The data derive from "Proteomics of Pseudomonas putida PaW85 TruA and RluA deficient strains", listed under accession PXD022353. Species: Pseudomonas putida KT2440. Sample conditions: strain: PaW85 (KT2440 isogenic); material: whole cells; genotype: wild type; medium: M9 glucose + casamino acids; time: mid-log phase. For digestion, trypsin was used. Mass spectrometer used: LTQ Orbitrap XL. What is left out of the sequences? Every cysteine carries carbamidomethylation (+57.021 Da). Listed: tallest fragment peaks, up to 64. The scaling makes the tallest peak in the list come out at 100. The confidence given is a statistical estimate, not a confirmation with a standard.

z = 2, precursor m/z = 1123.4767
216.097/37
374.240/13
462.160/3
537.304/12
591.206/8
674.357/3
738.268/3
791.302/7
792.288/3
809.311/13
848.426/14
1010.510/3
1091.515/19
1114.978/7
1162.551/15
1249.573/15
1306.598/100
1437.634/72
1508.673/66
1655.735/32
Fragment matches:
  374.240 y4+
  537.304 y5+ +Y
  674.357 y6+ +H
  848.426 y8+ +SS
  1091.515 y10+ +NE
  1162.551 y11+ +A
  1249.573 y12+ +S
  1306.598 y13+ +G
  1437.634 y14+ +M
  1508.673 y15+ +A
  1655.735 y16+ +F
  216.097 b2+ +TN
  462.160 b4+ +MD
  591.206 b5+ +E
  738.268 b6+ +F
  809.311 b7+ +A
  791.302 b7-H2O+
  792.288 b7-NH3+
  1114.978 precursor-NH3++
Proposed sequence: TNMDEFAMGSANESSHYGAVK (prob. 99%)
Modifications: none
Chemical formula: C93H140N26O35S2
Mass error: -1.2 ppm
Explained intensity: 99%
Backbone bonds with an ion: 13 of 20
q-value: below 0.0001
From protein: Glutamyl-tRNA(Gln) amidotransferase subunit A (gatA, Q88PB9)
Location: 119-139
Protein's organism: Pseudomonas putida